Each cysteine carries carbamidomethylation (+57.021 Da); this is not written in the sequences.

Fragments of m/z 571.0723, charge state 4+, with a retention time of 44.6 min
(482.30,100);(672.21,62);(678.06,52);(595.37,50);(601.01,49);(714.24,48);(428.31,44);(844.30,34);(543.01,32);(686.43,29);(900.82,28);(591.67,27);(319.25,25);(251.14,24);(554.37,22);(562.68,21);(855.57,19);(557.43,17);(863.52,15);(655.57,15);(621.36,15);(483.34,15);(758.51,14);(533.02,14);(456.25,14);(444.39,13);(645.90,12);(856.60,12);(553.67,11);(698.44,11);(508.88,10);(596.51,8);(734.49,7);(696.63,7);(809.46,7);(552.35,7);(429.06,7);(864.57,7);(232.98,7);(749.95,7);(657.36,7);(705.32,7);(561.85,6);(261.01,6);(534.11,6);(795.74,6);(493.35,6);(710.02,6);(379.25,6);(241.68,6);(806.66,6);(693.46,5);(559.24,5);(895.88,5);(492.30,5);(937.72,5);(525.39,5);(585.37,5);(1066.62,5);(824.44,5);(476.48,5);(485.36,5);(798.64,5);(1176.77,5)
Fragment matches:
y3: 319.25
y4: 482.30
y4^2+: 241.68
y5: 595.37
y6: 758.51
y7: 855.57
y7^2+: 428.31
y11^2+: 645.90
y12^2+: 710.02
y14^3+: 554.37
y17^3+: 678.06
b2: 251.14
b3: 379.25
b4: 492.30
b5: 621.36
b6: 734.49
b7: 863.52
b11^2+: 657.36
b12^2+: 714.24
b13^3+: 508.88
b14^2+: 844.30
b15^2+: 900.82
b15^3+: 601.01
y4 M+1: 483.34
y5 M+1: 596.51
y7 M+1: 856.60
b7 M+1: 864.57
Interpretation: LHQIELEKPKPIPYIYGSR 0.99
Molecular formula: C107H169N27O28
Precursor error: -1.3 ppm
Share of listed intensity explained: 61%
Cleavages seen: 13 of 18
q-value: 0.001
From protein: Glucose-6-phosphate 1-dehydrogenase (G6PD, P11413)
Protein's organism: Homo sapiens
Termini: one end was not made by the enzyme
Order taken from the database: L1-H2, P9-P11, G17-R19

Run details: Sample from Homo sapiens. Experimental condition: genotype: G6PD site-specific acetyl-lysine K497; extract: in-gel trypsin digest of G6PD band. For digestion, trypsin was used. Spectra were acquired by CID fragmentation; the instrument was LTQ Orbitrap. MS2 resolution: low (0.5 m/z tolerance).